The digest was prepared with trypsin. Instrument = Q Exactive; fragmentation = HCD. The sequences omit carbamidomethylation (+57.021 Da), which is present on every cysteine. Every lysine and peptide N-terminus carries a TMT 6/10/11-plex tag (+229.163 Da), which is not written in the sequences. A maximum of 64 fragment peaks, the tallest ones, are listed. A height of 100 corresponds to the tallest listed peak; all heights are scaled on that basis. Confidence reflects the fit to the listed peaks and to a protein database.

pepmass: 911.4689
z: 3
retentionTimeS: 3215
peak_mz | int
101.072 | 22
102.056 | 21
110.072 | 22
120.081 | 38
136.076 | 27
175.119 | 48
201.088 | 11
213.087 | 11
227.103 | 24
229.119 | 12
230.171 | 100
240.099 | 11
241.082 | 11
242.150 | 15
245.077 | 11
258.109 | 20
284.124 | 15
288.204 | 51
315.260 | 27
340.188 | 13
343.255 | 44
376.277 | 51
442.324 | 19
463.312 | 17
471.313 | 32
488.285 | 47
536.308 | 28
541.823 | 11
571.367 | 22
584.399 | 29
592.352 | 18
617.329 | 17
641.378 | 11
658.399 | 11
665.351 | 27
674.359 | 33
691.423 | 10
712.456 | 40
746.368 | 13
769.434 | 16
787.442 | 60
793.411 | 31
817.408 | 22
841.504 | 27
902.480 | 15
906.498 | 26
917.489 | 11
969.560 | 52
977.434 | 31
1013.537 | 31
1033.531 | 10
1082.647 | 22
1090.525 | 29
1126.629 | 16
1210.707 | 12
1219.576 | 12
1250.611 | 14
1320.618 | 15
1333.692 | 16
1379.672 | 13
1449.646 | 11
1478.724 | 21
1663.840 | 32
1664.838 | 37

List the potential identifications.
{"EDLSLPELLDEEDVLQECK": 0.99}

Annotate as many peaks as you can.
- y1, 376.277
- y2, 536.308
- y3, 665.351
- y4, 793.411
- y5, 906.498
- b4, 674.359
- b5, 787.442
- b7, 1013.537
- b8, 1126.629
- b5-H2O, 769.434
- LPE internal, 340.188
- Q immonium, 101.072
- E immonium, 102.056
- intact tag, 230.171
Probable co-eluting peptide: IVESMQSTLDAEIR (2+, m/z 910.99): y1 175.119, y2 288.204, b2 442.324, y4 488.285, b3 571.367, b4 658.399, y11 1250.611, b10 1333.692, y13 1478.724